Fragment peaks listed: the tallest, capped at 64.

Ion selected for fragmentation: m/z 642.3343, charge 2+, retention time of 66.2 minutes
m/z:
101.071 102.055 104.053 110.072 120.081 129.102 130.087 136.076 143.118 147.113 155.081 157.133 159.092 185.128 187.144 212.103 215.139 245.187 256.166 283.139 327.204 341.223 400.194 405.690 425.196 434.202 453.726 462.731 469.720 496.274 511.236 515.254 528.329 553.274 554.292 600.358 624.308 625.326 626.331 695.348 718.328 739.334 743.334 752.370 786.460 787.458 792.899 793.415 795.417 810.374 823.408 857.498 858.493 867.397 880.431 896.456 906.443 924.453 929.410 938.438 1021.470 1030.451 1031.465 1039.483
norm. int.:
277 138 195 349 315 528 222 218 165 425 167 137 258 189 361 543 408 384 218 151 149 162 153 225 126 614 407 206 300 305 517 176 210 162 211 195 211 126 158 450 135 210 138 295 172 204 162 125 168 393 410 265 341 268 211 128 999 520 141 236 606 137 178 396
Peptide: DPRSPDAAGATIL
Confidence: confident
Other possibilities: none close
Mods: none
Error: +1.8 ppm
Bond coverage: 6 of 12
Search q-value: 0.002
Protein match: Glutathione hydrolase 7 (Ggt7, Q99JP7)
Residues: 650-662
Protein's organism: Mus musculus
What each peak is: y2 = 245.187 | b8(2+) = 405.690 | b9-H2O(2+) = 425.196 | b9(2+) = 434.202 | b10(2+) = 469.720 | b11-H2O(2+) = 511.236 | b5 = 553.274 | internal PRSPDA = 624.308 | b7 = 739.334 | b8 = 810.374 | b9 = 867.397 | b10 = 938.438 | b11-H2O = 1021.470 | b11 = 1039.483

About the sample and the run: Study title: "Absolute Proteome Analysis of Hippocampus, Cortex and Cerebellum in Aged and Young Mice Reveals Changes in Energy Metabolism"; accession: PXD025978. The sample analysed here came from Mus musculus. Conditions of this sample: strain: C57BL/10J; extract: SDS lysate, MED FASP LysC and trypsin digest. Proteins were proteolysed with trypsin. MS/MS on Q Exactive HF, fragmentation by HCD.